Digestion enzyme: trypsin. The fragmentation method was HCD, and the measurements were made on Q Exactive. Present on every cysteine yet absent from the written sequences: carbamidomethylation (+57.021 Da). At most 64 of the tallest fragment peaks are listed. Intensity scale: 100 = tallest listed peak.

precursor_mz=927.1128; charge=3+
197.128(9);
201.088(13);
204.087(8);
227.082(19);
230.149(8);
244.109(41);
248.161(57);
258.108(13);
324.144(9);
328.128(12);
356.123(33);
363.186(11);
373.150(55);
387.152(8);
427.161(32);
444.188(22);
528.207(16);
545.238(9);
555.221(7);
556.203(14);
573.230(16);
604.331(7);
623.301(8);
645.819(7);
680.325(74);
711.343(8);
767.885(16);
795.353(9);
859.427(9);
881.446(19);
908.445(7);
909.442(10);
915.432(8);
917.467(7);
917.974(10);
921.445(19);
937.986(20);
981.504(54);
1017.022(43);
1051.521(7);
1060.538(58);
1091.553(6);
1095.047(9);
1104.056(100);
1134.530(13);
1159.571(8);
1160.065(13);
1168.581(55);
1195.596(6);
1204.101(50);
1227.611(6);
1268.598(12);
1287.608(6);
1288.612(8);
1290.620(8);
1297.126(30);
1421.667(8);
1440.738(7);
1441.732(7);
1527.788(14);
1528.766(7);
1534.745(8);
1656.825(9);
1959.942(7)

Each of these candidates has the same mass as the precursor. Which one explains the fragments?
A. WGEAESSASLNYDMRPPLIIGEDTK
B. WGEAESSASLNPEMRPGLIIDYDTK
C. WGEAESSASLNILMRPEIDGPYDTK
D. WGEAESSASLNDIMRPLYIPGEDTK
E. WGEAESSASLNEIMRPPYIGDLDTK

WGEAESSASLNILMRPEIDGPYDTK, listed as C.

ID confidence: almost certain
Peak labels: 201.088 (internal EA), 230.149 (y2-H2O), 244.109 (b2), 248.161 (y2), 258.108 (internal GEA), 363.186 (y3), 373.150 (b3), 387.152 (internal GEAE), 444.188 (b4), 545.238 (a5), 555.221 (b5-H2O), 573.230 (b5), 623.301 (y5), 645.819 (y11^2), 680.325 (y6), 711.343 (y12^2), 767.885 (y13^2), 795.353 (y7), 881.446 (y15^2), 908.445 (y8), 921.445 (prec-NH3^3), 937.986 (y16^2), 981.504 (y17^2), 1017.022 (y18^2), 1051.521 (y19-H2O^2), 1060.538 (y19^2), 1095.047 (y20-H2O^2), 1104.056 (y20^2), 1134.530 (y10), 1159.571 (y21-H2O^2), 1160.065 (y21-NH3^2), 1168.581 (y21^2), 1204.101 (y22^2), 1288.612 (y24-NH3^2), 1290.620 (y11), 1297.126 (y24^2), 1421.667 (y12), 1534.745 (y13)